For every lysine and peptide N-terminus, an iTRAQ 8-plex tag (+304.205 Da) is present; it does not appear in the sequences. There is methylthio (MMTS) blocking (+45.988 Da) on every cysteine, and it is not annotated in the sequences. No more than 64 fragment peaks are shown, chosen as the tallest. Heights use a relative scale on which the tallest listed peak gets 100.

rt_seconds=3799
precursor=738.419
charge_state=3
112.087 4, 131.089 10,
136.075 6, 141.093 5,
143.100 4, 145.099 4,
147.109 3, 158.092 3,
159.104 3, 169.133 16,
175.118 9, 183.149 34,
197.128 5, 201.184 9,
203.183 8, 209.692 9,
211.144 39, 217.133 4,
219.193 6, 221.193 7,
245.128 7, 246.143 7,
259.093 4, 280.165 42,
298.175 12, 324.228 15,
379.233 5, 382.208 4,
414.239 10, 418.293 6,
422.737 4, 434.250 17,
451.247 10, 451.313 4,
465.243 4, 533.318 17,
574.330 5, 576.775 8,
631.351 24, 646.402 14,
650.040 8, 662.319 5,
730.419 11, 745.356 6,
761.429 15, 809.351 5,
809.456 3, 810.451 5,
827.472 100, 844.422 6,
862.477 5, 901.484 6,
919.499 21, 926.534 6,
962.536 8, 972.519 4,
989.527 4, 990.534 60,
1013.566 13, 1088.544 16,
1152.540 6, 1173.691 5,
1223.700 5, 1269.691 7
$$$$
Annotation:
y1 +R	175.118
y6	574.330
y7 +G	631.351
y8 +V	730.419
y9 +P	827.472
y9++	414.239
y10 +V	926.534
y11 +S	1013.566
y13 +PL	1223.700
b1 +E	434.250
b2 +V	533.318
b3 +I	646.402
b4 +D	761.429
b5 +T	862.477
b6 +G	919.499
b7 +A	990.534
y1-NH3	158.092
y9-H2O	809.456
y9-NH3	810.451
b6-H2O	901.484
b7-H2O	972.519
b10-H2O	1269.691
a7	962.536
VP-CO internal	169.133
PL-CO internal	183.149
VP internal	197.128
PL internal	211.144
PLS-H2O internal	280.165
PLS internal	298.175
PVGGA internal	382.208
immonium R-NH3	112.087
Peptide call: EVIDTGAPLSVPVGGATLGR
Chance of being right: 0.99
Also possible: none in contention
Modified residues: only the fixed ones; Molecular formula: C90[13C]7H165N26[15N]O31; Explained intensity: 71%; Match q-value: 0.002; Observed mass: 2212.235 Da; Specificity: one end was not made by the enzyme; Order taken from the database: P8-L9, G15-G19

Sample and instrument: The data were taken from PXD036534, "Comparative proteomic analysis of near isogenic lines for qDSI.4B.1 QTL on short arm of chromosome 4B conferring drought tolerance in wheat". Source species: Triticum aestivum. Conditions of this sample: strain: near-isogenic line pair qDSI.4B.1-8; material: flag leaf; time: 7 days after anthesis; fraction: 8. The digesting enzyme was trypsin. What were the spectra measured on? Q Exactive HF.